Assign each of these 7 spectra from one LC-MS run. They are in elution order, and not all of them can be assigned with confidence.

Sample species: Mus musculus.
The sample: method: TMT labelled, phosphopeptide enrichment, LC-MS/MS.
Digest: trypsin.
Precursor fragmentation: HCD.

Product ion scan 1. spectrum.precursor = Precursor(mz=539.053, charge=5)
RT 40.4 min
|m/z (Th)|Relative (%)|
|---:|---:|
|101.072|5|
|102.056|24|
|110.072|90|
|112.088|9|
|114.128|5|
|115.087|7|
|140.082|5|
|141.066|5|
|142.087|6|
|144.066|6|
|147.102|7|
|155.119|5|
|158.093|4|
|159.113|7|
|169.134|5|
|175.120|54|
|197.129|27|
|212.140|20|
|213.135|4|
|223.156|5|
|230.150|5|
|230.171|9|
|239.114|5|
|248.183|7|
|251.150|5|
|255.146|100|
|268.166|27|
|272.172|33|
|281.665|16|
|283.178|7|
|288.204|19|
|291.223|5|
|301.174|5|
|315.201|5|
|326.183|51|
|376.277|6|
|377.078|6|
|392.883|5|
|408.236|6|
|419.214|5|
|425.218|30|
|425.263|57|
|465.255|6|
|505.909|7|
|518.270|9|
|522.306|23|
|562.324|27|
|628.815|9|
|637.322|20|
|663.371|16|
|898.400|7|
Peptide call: [TMT6plex]-ERREEQTDTS[Phospho]DGESVTHHIR [45%] / [TMT6plex]-ERREEQTDT[Phospho]SDGESVTHHIR [35%] / [TMT6plex]-ERREEQTDTSDGES[Phospho]VTHHIR [5%] / none of these [15%]
Positional isomers that this scan does not fully resolve.
Peak identities for the leading candidate: immonium H (110.072) | y3 (425.263) | y1 (175.120) | b8(3+) (425.218) | y4 (562.324) | immonium E (102.056) | b8(2+) (637.322) | y2 (288.204) | y4(2+) (281.665) | y5 (663.371) | immonium R-17 (112.088) | tag ion (230.171) | y9(2+) (518.270) | b8-17(2+) (628.815) | b5(2+) (465.255) | y3-17 (408.236) | int HI (251.150) | int HI-28 (223.156) | int TH (239.114) | immonium Q (101.072) | y1-17 (158.093) | y3(2+) (213.135)

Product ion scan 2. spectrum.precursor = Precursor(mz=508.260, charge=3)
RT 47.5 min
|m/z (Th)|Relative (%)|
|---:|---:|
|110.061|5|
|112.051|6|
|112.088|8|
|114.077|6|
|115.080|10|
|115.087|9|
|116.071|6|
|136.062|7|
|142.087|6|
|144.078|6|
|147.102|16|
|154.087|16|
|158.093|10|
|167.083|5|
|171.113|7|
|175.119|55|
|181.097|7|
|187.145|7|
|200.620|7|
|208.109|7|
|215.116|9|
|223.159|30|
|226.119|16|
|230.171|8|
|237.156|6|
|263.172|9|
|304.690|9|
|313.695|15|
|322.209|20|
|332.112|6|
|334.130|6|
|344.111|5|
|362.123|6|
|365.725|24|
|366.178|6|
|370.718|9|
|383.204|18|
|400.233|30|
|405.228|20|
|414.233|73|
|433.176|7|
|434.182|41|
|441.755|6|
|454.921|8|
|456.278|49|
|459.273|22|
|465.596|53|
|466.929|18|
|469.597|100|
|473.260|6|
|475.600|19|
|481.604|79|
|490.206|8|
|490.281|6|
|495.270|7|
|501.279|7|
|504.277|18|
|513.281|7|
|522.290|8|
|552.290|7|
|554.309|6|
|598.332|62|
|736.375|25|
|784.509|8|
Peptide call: [TMT6plex]-RSPTSS[Phospho]PTPQR [60%] / [TMT6plex]-RSPTS[Phospho]SPTPQR [30%] / [TMT6plex]-RSPT[Phospho]SSPTPQR [5%]
Positional isomers that this scan does not fully resolve.
Peak identities for the leading candidate: b6-98(2+) (414.233) | y5 (598.332) | y1 (175.119) | b2-17 (456.278) | y3 (400.233) | p-98(3+) (475.600) | y3-17 (383.204) | y1-17 (158.093) | b5-18(2+) (370.718) | tag ion (230.171) | immonium R-17 (112.088) | y4 (501.279) | b8-98(2+) (513.281) | y3(2+) (200.620) | b2(2+) (237.156)

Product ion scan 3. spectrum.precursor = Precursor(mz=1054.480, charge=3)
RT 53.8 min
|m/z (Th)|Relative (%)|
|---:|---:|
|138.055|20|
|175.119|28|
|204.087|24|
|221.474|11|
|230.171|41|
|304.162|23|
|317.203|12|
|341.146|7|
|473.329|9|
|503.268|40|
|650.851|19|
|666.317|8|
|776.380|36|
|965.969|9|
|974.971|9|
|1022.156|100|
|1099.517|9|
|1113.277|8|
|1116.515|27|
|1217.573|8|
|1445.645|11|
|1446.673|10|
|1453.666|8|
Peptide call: [TMT6plex]-SADAGS[Phospho]QK[TMT6plex]DSDDSAATPQDETIEER [85%] / [TMT6plex]-SADAGSQK[TMT6plex]DS[Phospho]DDSAATPQDETIEER [5%]
Positional isomers that this scan does not fully resolve.
Peak identities for the leading candidate: tag ion (230.171) | b3 (503.268) | y6 (776.380) | y1 (175.119) | y9 (1116.515) | y2 (304.162) | b9-98(2+) (650.851) | b1 (317.203) | y13 (1446.673) | y10 (1217.573) | int PQD (341.146)

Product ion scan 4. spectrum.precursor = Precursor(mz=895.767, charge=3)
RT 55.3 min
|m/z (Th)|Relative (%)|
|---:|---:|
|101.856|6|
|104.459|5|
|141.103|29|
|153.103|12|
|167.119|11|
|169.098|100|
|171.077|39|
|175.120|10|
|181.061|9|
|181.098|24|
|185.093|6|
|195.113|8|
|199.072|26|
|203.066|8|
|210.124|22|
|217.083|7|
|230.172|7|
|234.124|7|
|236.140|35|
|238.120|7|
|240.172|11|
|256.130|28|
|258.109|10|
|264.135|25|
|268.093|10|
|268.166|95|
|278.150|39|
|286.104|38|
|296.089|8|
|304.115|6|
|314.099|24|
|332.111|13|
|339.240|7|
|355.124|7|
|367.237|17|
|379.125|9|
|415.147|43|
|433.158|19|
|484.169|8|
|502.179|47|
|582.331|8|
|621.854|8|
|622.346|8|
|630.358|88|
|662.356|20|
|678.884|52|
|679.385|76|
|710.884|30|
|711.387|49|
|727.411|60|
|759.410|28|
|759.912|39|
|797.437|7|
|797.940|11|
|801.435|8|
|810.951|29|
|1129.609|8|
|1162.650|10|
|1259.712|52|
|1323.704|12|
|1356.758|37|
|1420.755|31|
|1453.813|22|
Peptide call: [Acetyl]-SSDTS[Phospho]PAVVTTPPPPSM[Oxidation]PHK[TMT6plex]ER [40%] / [Acetyl]-SSDTSPAVVTT[Phospho]PPPPSM[Oxidation]PHK[TMT6plex]ER [35%] / [Acetyl]-SSDTSPAVVT[Phospho]TPPPPSM[Oxidation]PHK[TMT6plex]ER [15%]
Positional isomers that this scan does not fully resolve.
Peak identities for the leading candidate: int PAV (268.166) | y9-64(2+) (630.358) | y10-64(2+) iso1 (679.385) | y11-64(2+) (727.411) | y10-64(2+) (678.884) | y9-64 (1259.712) | y10(2+) iso1 (711.387) | b5-98 (502.179) | b4-18 (415.147) | y11(2+) iso1 (759.912) | y10-64 (1356.758) | y10 (1420.755) | y10(2+) (710.884) | y11(2+) (759.410) | b2-18 (199.072) | b3-18 (314.099) | y11-64 (1453.813) | y9(2+) (662.356) | b4 (433.158) | int PAVV (367.237) | b3 (332.111) | y9 (1323.704) | y1 (175.120) | y8-64 (1162.650) | y7 (1129.609) | b2 (217.083) | tag ion (230.172) | a3 (304.115)

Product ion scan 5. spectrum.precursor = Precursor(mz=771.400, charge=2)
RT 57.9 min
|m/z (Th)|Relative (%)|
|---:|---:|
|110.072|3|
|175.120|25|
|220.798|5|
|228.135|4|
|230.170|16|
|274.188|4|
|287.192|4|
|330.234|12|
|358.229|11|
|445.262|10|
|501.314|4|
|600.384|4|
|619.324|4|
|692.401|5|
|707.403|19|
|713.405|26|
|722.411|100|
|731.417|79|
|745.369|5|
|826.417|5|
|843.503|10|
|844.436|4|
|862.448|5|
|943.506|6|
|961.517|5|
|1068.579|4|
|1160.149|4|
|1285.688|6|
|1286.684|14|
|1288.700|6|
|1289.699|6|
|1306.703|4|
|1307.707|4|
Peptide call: [TMT6plex]-GASS[Phospho]SSGVVVQVR [40%] / [TMT6plex]-GASSS[Phospho]SGVVVQVR [35%] / [TMT6plex]-GASSSS[Phospho]GVVVQVR [25%]
Positional isomers that this scan does not fully resolve.
Peak identities for the leading candidate: p-98(2+) (722.411) | y1 (175.120) | tag ion (230.170) | a2 (330.234) | b2 (358.229) | b3 (445.262) | y8 (843.503) | b9-98 (943.506) | b7-98 (745.369) | b8-98 (844.436) | y4 (501.314) | int VQ (228.135) | b1 (287.192) | y2 (274.188) | y5 (600.384)

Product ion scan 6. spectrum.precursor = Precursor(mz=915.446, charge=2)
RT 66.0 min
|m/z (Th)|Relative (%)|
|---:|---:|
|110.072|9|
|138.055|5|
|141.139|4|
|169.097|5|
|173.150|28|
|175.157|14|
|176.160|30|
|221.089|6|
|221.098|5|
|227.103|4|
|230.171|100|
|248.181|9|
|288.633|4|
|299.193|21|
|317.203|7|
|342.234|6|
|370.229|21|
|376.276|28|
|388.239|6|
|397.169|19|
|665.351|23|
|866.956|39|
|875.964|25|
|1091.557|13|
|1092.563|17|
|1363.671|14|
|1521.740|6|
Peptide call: [TMT6plex]-SAPSS[Phospho]PTLDC[Carbamidomethyl]EK[TMT6plex] [55%] / [TMT6plex]-S[Phospho]APSSPTLDC[Carbamidomethyl]EK[TMT6plex] [20%] / [TMT6plex]-SAPS[Phospho]SPTLDC[Carbamidomethyl]EK[TMT6plex] [15%]
Positional isomers that this scan does not fully resolve.
Peak identities for the leading candidate: tag ion (230.171) | y1 (376.276) | y3 (665.351) | b2-18 (370.229) | y7 iso1 (1092.563) | y7 (1091.557) | b1 (317.203) | b2 (388.239)

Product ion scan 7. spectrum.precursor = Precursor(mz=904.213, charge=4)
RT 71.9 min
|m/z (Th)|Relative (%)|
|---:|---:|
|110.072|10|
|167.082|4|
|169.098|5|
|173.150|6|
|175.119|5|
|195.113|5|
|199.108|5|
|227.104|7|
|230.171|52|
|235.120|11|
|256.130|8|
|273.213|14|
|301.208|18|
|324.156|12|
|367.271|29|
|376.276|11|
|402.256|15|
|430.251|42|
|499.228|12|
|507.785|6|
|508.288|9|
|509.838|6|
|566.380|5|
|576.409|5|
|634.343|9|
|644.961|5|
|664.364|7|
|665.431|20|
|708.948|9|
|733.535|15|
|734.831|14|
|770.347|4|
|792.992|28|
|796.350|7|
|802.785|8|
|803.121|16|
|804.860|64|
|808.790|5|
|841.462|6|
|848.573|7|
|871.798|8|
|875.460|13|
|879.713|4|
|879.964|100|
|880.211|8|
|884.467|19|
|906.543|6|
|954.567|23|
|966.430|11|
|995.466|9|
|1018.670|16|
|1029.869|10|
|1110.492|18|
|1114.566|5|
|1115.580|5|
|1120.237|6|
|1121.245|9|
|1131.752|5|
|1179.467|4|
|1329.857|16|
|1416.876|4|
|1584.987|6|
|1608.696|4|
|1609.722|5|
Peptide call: [TMT6plex]-AEPHSEDDSRDAS[Phospho]PPEPASPTIGLDK[TMT6plex]K[TMT6plex] [99%]
Peak identities: b13-98(2+) (804.860) | tag ion (230.171) | b2 (430.251) | y2(2+) (367.271) | y11(2+) (792.992) | y14(2+) (954.567) | y8(2+) (665.431) | b8 (1110.492) | b1 (301.208) | y8 (1329.857) | y5 (1018.670) | a2 (402.256) | y2 (733.535) | b11(2+) (734.831) | a1 (273.213) | int PPE (324.156) | b16-98(2+) (966.430) | y1 (376.276) | int PH (235.120) | immonium H (110.072) | y9(2+) (708.948) | b7 (995.466) | int PAS (256.130) | b4 (664.364) | int EP (227.104) | y11 (1584.987) | y5(2+) (509.838) | y6(2+) (566.380) | int PT (199.108) | int PA (169.098) | y6 (1131.752) | int PP (195.113) | y9 (1416.876) | p-98(4+) (879.713) | b12(2+) (770.347)